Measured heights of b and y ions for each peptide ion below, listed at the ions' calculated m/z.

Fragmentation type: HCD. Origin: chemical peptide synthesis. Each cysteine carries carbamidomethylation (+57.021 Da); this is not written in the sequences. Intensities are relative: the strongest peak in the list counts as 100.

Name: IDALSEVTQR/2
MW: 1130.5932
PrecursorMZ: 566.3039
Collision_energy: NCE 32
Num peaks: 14
175.119 7 y1
229.118 65 b2
300.155 68 b3
303.178 4 y2
360.188 1 y6^2
404.225 14 y3
413.239 2 b4
500.271 1 b5
503.294 20 y4
632.336 22 y5
719.368 100 y6
832.452 24 y7
903.489 32 y8
1018.516 26 y9

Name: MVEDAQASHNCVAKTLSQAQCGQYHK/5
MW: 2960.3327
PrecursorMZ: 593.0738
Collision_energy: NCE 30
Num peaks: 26
147.113 22 y1
231.116 68 b2
284.172 24 y2
360.159 4 b3
396.677 12 y6^2
447.235 18 y3
460.706 6 y7^2
475.186 5 b4
496.224 15 y8^2
603.770 14 y10^2
632.315 60 y5
660.312 5 y11^2
710.670 13 y18^3
710.836 16 y12^2
739.681 30 y19^3
763.360 31 y20^3
774.883 11 y13^2
792.346 100 y6
810.402 16 y14^2
829.725 14 y22^3
868.068 39 y23^3
911.082 13 y24^3
920.404 27 y7
991.441 26 y8
996.973 5 y17^2
1206.532 6 y10

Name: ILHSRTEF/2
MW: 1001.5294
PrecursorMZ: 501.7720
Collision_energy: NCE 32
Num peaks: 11
166.086 4 y1
227.175 5 b2
364.234 7 b3
388.688 100 y6^2
419.233 4 b7^2
445.230 24 y7^2
552.278 4 y4
639.310 52 y5
776.369 69 y6
837.458 1 b7
889.453 13 y7

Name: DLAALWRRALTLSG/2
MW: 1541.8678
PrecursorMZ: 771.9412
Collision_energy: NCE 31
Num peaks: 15
163.071 5 y2
229.118 12 b2
276.155 2 y3
300.155 13 b3
371.193 8 b4
484.277 3 b5
491.783 5 b8^2
527.301 3 b9^2
622.367 3 y11^2
634.367 5 b11^2
657.886 2 y12^2
690.909 4 b12^2
714.428 100 y13^2
717.425 4 y7
734.425 8 b13^2

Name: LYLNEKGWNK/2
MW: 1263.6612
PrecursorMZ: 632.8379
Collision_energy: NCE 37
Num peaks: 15
147.113 22 y1
261.156 38 y2
277.155 100 b2
390.239 4 b3
438.222 13 y7^2
447.235 16 y3
494.764 18 y8^2
504.257 76 y4
576.296 13 y9^2
632.352 47 y5
761.394 24 y6
818.441 2 b7
875.437 53 y7
988.521 49 y8
1151.584 9 y9

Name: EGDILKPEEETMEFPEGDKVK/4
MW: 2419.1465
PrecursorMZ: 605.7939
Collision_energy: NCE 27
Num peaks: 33
147.113 9 y1
187.071 5 b2
246.181 3 y2
302.098 5 b3
374.276 5 y3
386.714 79 y7^2
393.862 3 y10^3
427.545 5 y11^3
460.248 32 y8^2
506.253 7 b9^2
524.769 19 y9^2
528.266 7 b5
546.325 15 y5
588.938 16 y15^3
590.289 29 y10^2
621.298 6 b11^2
631.636 43 y16^3
640.813 33 y11^2
669.331 36 y17^3
675.367 18 y6
705.334 22 y12^2
707.026 5 y18^3
745.368 14 y19^3
751.340 4 b13^2
764.375 9 y20^3
769.856 9 y13^2
772.420 100 y7
882.457 5 b8
882.903 57 y15^2
919.488 18 y8
1011.499 3 b9
1048.531 9 y9
1241.590 4 b11

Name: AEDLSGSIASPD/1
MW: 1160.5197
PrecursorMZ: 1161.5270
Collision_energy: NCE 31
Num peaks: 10
231.098 77 y2
316.114 100 b3
318.130 37 y3
429.198 30 b4
516.230 53 b5
573.251 25 b6
660.284 75 b7
773.368 36 b8
844.405 31 b9
931.437 27 b10

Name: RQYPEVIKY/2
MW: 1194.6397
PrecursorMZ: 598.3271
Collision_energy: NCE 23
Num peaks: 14
182.081 4 y1
310.176 34 y2
337.666 1 b5^2
387.201 5 b6^2
423.260 6 y3
443.743 3 b7^2
448.230 3 b3
507.790 4 b8^2
522.329 2 y4
674.326 12 b5
748.424 2 y6
773.394 39 b6
886.478 100 b7
1014.573 3 b8